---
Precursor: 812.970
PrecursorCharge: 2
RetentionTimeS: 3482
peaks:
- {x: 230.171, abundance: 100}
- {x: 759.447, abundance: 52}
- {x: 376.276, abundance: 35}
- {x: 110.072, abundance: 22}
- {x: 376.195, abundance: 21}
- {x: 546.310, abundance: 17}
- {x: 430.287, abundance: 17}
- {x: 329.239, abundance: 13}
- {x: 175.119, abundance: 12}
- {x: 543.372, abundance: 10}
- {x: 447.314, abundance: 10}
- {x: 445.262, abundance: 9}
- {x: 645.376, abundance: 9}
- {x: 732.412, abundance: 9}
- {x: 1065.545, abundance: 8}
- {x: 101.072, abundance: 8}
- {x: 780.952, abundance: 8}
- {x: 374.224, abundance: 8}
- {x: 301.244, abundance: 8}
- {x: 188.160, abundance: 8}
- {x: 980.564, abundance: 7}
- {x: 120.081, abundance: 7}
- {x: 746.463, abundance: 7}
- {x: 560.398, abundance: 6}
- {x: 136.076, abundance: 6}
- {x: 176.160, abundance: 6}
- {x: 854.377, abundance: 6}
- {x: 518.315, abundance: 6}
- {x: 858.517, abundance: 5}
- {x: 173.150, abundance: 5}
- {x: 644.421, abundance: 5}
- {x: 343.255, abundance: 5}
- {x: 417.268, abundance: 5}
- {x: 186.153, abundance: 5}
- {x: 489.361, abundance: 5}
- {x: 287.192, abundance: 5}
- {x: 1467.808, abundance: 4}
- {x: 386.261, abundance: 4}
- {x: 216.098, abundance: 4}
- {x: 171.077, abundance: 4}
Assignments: y1 +K[TMT6plex] (376.28), y2 +A (447.31), y3 +L (560.40), y5 +GE (746.46), y7 +SF (980.56), b1 +[TMT6plex]-G (287.19), b2 +S (374.22), b3 +A (445.26), b4 +T (546.31), b5 +V (645.38), b6 +S (732.41), b9 +FGE (1065.55), y2-NH3 (430.29), y3-NH3 (543.37), a3 (417.27), a4 (518.32), imm(F) (120.08), cleaved tag (230.17)
Putative peptide: [TMT6plex]-GSATVSFGELAK[TMT6plex] (prob. 0.99)
Mods: a TMT 6/10/11-plex tag on the N-terminus and a TMT 6/10/11-plex tag on K12
Formula: C67[13C]8H123N15[15N]2O22
Intensity explained: 56%
Bonds covered: 10 of 11
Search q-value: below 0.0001
Protein match: Arginine-hydroxylase NDUFAF5, mitochondrial (Ndufaf5, A2APY7)
Residues the ladder does not order: G8-E9

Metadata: Sample source (organism): Mus musculus. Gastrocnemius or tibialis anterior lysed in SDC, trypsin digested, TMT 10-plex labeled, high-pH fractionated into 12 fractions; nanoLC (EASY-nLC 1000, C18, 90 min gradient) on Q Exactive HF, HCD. The sample: material: skeletal muscle. Proteins were proteolysed with trypsin. The data come from Q Exactive HF.